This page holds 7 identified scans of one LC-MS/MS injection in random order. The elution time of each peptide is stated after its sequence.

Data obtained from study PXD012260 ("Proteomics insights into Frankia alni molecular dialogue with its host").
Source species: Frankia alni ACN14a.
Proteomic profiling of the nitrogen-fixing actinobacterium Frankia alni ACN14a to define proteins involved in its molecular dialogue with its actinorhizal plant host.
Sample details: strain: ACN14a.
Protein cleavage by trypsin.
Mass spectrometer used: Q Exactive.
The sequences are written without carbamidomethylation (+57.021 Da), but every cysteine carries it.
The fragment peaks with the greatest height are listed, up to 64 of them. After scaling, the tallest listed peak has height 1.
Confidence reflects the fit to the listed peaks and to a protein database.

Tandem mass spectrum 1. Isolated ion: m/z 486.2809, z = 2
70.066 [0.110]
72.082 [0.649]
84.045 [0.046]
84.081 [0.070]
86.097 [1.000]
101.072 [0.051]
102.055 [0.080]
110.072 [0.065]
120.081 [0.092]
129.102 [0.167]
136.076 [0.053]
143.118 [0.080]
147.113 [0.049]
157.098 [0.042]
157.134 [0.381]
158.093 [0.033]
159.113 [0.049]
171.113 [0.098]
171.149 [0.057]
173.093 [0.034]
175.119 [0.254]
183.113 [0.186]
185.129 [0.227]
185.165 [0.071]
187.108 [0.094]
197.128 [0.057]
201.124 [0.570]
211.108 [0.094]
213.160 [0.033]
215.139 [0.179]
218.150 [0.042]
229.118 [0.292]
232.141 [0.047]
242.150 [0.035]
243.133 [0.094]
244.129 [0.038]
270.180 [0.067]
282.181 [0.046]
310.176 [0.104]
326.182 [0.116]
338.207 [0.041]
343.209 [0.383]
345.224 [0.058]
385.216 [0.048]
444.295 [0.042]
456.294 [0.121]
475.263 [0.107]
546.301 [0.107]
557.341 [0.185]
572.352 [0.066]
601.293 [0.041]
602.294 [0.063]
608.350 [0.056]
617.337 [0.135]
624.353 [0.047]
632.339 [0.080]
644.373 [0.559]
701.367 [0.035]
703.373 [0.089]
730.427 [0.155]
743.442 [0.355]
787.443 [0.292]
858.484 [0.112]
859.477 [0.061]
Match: EVVSTIPAR 0.99
Assignments:
y1	175.119
y3	343.209
y4	456.294
y5	557.341
y6	644.373
y7	743.442
b2	229.118
y1-NH3	158.093
y3-NH3	326.182
b2-H2O	211.108
b3-H2O	310.176
a1	102.055
a2	201.124
internal VS-CO	159.113
internal VS	187.108
internal TI-H2O	197.128
internal TI	215.139
internal IPA	282.181
imm(P)	70.066
imm(V)	72.082
imm(E-H2O)	84.045
imm(L/I)	86.097
Likely interfering peptide: LAGGTQVLRG [z=2] - b2 185.129, y2 232.141, b3 242.150, y3 345.224, y4 444.295, y5 572.352, y7 730.427, y8 787.443, y9 858.484
tR = 26.1 min

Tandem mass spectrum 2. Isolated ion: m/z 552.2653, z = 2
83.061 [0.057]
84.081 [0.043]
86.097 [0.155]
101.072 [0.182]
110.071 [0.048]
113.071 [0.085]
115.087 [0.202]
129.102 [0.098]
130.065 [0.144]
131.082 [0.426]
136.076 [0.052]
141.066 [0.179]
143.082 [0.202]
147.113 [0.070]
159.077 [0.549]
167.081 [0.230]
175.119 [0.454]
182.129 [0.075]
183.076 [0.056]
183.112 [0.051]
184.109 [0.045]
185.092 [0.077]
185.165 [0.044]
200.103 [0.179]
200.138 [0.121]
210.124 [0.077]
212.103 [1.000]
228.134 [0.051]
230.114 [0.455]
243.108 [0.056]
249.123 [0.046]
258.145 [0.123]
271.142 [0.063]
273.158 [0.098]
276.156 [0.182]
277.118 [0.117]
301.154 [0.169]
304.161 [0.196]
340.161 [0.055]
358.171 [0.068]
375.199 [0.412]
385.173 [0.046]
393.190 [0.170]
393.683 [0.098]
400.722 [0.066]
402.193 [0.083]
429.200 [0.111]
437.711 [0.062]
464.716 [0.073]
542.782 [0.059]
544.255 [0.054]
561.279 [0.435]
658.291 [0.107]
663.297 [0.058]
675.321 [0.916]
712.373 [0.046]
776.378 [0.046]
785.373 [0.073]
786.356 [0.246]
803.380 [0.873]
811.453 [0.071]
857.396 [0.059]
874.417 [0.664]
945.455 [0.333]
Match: ASAAQNWAER 0.99
Assignments:
y1	175.119
y2	304.161
y3	375.199
y4	561.279
y5	675.321
y6	803.380
y6++	402.193
y7	874.417
y7++	437.711
y8	945.455
b2	159.077
b3	230.114
b4	301.154
y3-NH3	358.171
y4-NH3	544.255
y5-NH3	658.291
y6-H2O	785.373
y6-NH3	786.356
y6-H2O++	393.190
y6-NH3++	393.683
y7-NH3	857.396
y7-NH3++	429.200
y8-NH3++	464.716
b2-H2O	141.066
b3-H2O	212.103
a2	131.082
a4	273.158
internal AA-CO	115.087
internal AA	143.082
internal AQ	200.103
internal QN	243.108
internal AAQ	271.142
imm(Q)	101.072
tR = 22.1 min

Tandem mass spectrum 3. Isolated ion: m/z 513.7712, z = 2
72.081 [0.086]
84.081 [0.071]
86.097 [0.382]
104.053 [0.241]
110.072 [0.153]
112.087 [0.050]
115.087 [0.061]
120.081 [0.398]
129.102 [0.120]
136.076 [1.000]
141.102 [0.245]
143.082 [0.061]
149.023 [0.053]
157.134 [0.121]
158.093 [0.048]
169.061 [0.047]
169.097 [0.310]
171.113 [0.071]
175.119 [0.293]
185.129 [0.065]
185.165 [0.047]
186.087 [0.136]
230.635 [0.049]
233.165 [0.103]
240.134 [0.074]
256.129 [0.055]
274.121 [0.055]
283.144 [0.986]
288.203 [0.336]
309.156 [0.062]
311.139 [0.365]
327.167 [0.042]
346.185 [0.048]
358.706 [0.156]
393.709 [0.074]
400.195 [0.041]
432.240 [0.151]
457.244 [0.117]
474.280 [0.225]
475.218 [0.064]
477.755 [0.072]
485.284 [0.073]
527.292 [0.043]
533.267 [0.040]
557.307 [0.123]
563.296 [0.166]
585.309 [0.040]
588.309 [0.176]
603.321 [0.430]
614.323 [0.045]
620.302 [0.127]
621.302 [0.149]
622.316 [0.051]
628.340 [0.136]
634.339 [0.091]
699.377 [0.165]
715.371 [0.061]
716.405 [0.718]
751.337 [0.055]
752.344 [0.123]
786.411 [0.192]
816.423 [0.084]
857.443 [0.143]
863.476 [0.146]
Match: YFLENGRK 0.99
Assignments:
y4	474.280
y5	603.321
y6	716.405
y6++	358.706
y7	863.476
y7++	432.240
b2	311.139
y1-H2O	129.102
y5-H2O	585.309
y6-NH3	699.377
a2	283.144
imm(K-NH3)	84.081
imm(L/I)	86.097
imm(R-NH3)	112.087
imm(F)	120.081
imm(Y)	136.076
Likely interfering peptide: LPTTSPTGPR [z=2] - y1 175.119, y5 527.292, y6 614.323, y7 715.371, y8 816.423
tR = 21.1 min

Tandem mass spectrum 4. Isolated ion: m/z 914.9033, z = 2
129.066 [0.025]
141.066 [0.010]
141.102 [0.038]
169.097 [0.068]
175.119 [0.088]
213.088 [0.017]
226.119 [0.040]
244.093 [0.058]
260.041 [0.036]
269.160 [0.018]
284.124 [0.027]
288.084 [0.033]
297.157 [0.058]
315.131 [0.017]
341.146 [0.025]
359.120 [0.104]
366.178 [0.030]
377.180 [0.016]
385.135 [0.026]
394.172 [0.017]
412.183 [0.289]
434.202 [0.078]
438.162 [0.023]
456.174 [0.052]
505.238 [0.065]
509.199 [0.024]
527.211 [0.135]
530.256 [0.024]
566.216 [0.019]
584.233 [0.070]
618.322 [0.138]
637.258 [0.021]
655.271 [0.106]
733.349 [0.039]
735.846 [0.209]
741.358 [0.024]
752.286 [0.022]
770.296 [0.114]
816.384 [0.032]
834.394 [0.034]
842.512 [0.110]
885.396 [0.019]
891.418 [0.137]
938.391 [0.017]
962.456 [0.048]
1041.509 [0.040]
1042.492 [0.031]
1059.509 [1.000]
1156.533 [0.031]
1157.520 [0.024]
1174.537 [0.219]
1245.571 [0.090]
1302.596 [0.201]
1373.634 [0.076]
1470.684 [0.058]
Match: AGDDPAGADPAGTDLAGSDR 0.99
Assignments:
y1	175.119
y3	377.180
y4	434.202
y5	505.238
y6	618.322
y7	733.349
y8	834.394
y9	891.418
y10	962.456
y11	1059.509
y11++	530.256
y12	1174.537
y13	1245.571
y14	1302.596
y15	1373.634
y16	1470.684
y16++	735.846
b2	129.066
b3	244.093
b4	359.120
b5	456.174
b6	527.211
b7	584.233
b8	655.271
b9	770.296
b11	938.391
y8-H2O	816.384
y11-NH3	1042.492
y12-H2O	1156.533
y12-NH3	1157.520
b5-H2O	438.162
b6-H2O	509.199
b7-H2O	566.216
b8-H2O	637.258
b9-H2O	752.286
internal PA-CO	141.102
internal PA	169.097
internal DP	213.088
internal PAG	226.119
internal DPA	284.124
internal GDD	288.084
internal PAGA	297.157
internal AGAD	315.131
internal DPAG	341.146
internal GDDP	385.135
internal PAGAD	412.183
tR = 30.8 min

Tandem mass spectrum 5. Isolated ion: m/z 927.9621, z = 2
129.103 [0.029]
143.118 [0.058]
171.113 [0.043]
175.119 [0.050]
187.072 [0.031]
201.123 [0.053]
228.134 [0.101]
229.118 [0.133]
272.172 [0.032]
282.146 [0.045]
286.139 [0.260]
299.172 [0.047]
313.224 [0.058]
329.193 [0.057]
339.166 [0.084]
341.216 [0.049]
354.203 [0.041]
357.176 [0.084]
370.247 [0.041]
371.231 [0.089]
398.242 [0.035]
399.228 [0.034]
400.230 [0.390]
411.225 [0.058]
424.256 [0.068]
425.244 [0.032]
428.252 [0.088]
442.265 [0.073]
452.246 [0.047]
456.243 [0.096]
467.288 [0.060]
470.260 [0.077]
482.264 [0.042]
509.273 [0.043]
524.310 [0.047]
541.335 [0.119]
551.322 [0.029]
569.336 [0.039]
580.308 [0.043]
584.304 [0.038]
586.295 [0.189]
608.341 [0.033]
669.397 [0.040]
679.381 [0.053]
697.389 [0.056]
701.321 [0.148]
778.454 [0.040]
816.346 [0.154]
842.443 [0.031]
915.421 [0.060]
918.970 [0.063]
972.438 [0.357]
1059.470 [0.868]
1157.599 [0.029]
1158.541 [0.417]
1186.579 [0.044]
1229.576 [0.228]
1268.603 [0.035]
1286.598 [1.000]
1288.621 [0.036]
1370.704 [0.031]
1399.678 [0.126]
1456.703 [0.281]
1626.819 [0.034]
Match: VEGLGIGAVSGVDDADAGPR 0.99
Assignments:
y1	175.119
y2	272.172
y3	329.193
y4	400.230
y6	586.295
y7	701.321
y8	816.346
y9	915.421
y10	972.438
y11	1059.470
y12	1158.541
y13	1229.576
y14	1286.598
y15	1399.678
y16	1456.703
y18	1626.819
b2	229.118
b3	286.139
b4	399.228
b5	456.243
b8	697.389
b6-H2O	551.322
b7-H2O	608.341
b8-H2O	679.381
b9-H2O	778.454
a2	201.123
a4	371.231
a5	428.252
a8	669.397
internal GL-CO	143.118
internal GL	171.113
internal EG	187.072
internal GLG	228.134
internal GIGA	299.172
internal GLGI	341.216
internal EGLG	357.176
tR = 47.9 min

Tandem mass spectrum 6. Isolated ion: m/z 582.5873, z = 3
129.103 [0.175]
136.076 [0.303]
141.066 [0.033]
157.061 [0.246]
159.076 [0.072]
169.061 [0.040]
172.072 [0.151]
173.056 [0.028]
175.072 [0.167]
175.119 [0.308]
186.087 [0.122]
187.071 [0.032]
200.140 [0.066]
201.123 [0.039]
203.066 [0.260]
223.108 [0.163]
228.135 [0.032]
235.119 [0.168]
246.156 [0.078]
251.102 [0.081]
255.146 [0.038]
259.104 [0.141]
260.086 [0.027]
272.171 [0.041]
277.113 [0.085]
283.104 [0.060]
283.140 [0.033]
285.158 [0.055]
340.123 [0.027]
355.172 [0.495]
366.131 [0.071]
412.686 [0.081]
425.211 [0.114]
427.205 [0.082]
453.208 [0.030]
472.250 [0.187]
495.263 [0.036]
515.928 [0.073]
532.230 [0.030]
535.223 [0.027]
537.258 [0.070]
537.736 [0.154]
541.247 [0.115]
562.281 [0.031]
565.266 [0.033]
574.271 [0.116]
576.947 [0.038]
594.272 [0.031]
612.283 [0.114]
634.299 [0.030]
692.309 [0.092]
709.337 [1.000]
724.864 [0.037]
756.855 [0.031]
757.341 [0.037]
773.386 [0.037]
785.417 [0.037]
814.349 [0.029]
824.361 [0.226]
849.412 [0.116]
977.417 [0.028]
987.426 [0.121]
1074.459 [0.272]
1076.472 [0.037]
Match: SDGQGNISYDPANHDR 0.99
Assignments:
y1	175.119
y3	427.205
y4	541.247
y5	612.283
y6	709.337
y6++	355.172
y7	824.361
y7++	412.686
y8	987.426
y9	1074.459
y9++	537.736
y10++	594.272
b2	203.066
b3	260.086
y6-NH3	692.309
a2	175.072
internal GN	172.072
internal DG	173.056
internal GQ	186.087
internal NI-CO	200.140
internal IS	201.123
internal SY-CO	223.108
internal NI	228.135
internal SY	251.102
internal PAN	283.140
internal SYD	366.131
internal PANHD	535.223
imm(Y)	136.076
tR = 20.4 min

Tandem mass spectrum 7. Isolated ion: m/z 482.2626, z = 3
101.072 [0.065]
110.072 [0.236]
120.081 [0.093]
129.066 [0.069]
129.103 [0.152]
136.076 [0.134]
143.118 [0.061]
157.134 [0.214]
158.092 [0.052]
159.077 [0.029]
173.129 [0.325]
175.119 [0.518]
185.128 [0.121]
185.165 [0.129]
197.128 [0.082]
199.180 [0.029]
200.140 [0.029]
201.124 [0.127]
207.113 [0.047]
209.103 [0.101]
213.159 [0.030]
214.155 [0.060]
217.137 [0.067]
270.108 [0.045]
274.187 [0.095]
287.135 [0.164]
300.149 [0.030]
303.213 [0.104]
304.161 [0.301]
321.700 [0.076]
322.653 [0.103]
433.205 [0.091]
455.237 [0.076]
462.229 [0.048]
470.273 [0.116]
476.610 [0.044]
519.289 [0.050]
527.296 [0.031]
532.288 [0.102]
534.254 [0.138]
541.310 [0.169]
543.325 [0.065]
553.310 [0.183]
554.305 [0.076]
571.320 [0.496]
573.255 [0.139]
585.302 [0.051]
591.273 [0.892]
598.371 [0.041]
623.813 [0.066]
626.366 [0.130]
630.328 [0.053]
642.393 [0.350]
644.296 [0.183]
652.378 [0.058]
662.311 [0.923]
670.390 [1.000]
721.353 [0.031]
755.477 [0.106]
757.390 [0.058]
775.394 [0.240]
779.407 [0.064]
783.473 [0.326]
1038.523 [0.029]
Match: ARLETVLAGTEER 0.99
Assignments:
y1	175.119
y2	304.161
y3	433.205
y4	534.254
y5	591.273
y6	662.311
y7	775.394
b4	470.273
b5	571.320
b6	670.390
b7	783.473
y1-NH3	158.092
y2-NH3	287.135
y6-H2O	644.296
y6-H2O++	322.653
y7-H2O	757.390
b5-H2O	553.310
b6-H2O	652.378
a5	543.325
a6	642.393
a7	755.477
internal AG-CO	101.072
internal AG	129.066
internal LA-CO	157.134
internal GT	159.077
internal TV-CO	173.129
internal LA	185.128
internal VL-CO	185.165
internal TV	201.124
internal VL	213.159
tR = 31.1 min